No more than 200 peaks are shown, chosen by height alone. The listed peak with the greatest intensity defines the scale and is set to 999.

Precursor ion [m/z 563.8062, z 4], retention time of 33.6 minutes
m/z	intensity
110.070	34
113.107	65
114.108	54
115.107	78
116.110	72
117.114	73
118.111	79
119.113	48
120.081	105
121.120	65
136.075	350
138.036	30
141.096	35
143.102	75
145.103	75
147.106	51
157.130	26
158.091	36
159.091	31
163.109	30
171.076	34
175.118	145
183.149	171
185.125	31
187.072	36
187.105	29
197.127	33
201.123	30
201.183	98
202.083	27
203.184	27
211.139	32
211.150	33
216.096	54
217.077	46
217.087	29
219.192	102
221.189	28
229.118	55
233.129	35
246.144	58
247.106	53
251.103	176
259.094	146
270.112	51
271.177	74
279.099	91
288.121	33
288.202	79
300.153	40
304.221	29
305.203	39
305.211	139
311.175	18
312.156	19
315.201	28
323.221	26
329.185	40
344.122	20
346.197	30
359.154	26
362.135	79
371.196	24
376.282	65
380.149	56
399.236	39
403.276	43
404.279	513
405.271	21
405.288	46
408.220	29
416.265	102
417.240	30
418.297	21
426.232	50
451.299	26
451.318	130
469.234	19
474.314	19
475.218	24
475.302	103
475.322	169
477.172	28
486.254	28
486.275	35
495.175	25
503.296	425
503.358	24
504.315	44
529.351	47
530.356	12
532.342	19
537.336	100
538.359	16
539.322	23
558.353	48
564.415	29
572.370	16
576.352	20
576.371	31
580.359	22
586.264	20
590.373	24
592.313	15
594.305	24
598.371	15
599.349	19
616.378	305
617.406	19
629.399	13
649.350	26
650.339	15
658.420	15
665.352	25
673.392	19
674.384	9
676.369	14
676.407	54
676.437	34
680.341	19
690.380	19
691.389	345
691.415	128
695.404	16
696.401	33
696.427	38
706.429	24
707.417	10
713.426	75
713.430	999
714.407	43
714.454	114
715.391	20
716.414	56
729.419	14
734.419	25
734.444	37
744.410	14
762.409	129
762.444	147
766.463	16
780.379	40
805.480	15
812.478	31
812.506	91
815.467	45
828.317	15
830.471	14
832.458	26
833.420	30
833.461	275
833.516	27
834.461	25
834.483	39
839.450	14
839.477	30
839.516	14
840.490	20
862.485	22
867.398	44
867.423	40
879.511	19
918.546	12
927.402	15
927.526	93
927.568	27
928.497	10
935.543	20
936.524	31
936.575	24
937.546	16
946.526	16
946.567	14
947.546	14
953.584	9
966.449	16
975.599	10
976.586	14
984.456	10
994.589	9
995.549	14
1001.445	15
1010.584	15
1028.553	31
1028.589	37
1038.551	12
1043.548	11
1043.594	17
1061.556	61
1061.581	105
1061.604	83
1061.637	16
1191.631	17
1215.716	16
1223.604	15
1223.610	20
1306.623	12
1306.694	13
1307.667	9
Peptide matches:
1. [+304.2054]-VATDAALDYTDVPISQIR, 99%
Molecular formula: C92[13C]7H162N25[15N]O33; Calculated monoisotopic mass: 2251.2003 Da; Precursor mass error: -2.0 ppm; Explained intensity: 56%; Observed mass: 2251.196 Da; Order taken from the database: none
Explained peaks: reporter 113.107, reporter 114.108, reporter 115.107, reporter 116.110, reporter 117.114, reporter 118.111, reporter 119.113, reporter 121.120, imm Y 136.075, y1-NH3 158.091, y1 175.118, internal DA 187.072, internal VP 197.127, internal IS 201.123, internal LD 229.118, internal DY-CO 251.103, y2-NH3 271.177, internal DY 279.099, internal ATD 288.121, y2 288.202, tag ion 305.211, internal DVP 312.156, internal ISQ 329.185, internal ATDA 359.154, internal DYT-H2O 362.135, internal DAAL 371.196, a1 376.282, internal DYT 380.149, y3-NH3 399.236, b1 404.279, y3 416.265, internal PISQ 426.232, b2 475.322, y4-NH3 486.275, internal DYTD 495.175, y4 503.296, internal PISQI 539.322, b3-H2O 558.353, b3 576.371, y5-H2O 598.371, y5-NH3 599.349, y5 616.378, b4-H2O 673.392, b4 691.389, y6-NH3 696.401, y6 713.430, b5-H2O 744.410, b5 762.444, y7 812.506, b6-H2O 815.467, b6 833.461, b6 M+1 834.461, y8 927.526, b7 946.567, y9-H2O 1010.584, y9 1028.589, b8 1061.581, y10 1191.631, b10-H2O 1307.667

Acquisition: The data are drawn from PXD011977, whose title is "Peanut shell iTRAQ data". Taxonomy: Arachis hypogaea. Recorded for this sample: run type: fraction series; material: shell; extract: high-pH reversed-phase peptide fraction; itraq channels: mixed treatment conditions. Protein cleavage by trypsin. Mass spectrometer: TripleTOF 5600.